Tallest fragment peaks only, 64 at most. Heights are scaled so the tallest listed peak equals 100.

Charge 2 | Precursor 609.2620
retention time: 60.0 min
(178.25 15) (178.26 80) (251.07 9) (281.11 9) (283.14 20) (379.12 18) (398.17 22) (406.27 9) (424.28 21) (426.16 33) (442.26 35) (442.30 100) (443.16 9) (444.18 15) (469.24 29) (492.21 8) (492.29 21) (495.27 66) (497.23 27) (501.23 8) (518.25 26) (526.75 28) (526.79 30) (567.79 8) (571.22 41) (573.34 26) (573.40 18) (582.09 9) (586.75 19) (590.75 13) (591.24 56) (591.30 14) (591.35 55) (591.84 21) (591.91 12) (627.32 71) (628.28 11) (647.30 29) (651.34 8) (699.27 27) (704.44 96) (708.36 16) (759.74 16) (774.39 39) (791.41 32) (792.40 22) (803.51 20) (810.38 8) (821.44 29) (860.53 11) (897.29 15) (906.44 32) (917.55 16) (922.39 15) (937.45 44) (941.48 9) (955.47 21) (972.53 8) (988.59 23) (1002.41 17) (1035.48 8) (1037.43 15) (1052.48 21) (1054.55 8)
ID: EEFLQQM[+15.9949]NY (90%)
Molecular formula: C53H76N12O19S; Mass error: +2.0 ppm; Matched intensity: 8%; Backbone bonds with an ion: 4 of 8; Protein match: Scinderin (SCIN, Q9Y6U3); Observed mass: 1216.509 Da
What each peak is: y3+ = 443.16, b4-H2O+ = 501.23, y4+ = 571.22, b5+ = 647.30, y5+ = 699.27, b7+ = 922.39

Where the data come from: The specimen is from Homo sapiens. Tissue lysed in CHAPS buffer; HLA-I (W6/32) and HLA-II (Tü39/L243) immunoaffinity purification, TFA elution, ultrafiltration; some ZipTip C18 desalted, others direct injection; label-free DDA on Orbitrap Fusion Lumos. Conditions of this sample: material: brain tumor tissue; clinical group: medulloblastoma; extract: HLA class I immunoprecipitation (W6/32). The spectra come from peptides that were not subjected to protease digestion. Acquisition: CID on Orbitrap Fusion Lumos.